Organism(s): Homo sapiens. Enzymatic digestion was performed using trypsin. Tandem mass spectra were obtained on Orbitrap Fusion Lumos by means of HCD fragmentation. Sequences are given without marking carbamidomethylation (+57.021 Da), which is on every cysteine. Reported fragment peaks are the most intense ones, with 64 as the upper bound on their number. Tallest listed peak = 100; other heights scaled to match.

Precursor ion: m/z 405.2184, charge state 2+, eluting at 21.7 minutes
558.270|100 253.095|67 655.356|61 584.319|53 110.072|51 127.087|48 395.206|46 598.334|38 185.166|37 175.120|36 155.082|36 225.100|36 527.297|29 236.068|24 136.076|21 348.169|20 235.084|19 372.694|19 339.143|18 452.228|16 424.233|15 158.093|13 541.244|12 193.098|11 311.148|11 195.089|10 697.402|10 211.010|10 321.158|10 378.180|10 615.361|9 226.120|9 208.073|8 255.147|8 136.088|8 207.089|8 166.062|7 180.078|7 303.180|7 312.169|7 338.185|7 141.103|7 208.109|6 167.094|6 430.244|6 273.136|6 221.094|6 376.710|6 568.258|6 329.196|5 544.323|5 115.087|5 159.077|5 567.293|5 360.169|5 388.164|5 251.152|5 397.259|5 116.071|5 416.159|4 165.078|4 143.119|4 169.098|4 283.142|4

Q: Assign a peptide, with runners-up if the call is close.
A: GPAGPTGPR
Estimated probability: 0.99

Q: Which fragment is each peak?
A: a2 127.087; b2 155.082; y1-NH3 158.093; y1 175.120; b3-H2O 208.109; b3 226.120; y2-NH3 255.147; b4 283.142; y3-NH3 312.169; y3 329.196; y8++ 376.710; y4 430.244; y5 527.297; y6-NH3 567.293; y6 584.319; y7 655.356

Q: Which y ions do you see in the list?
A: y1, y3, y4, y5, y6, y7 and y8.

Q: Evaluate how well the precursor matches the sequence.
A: The theoretical value, m/z 405.2169, yields a relative error of +3.8 ppm.

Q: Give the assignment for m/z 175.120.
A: The peak at m/z 175.120 is y1: the last residue (R), charge 1+.

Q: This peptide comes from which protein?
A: Collagen alpha-1(IV) chain (COL4A1, P02462), residues 1411 to 1419.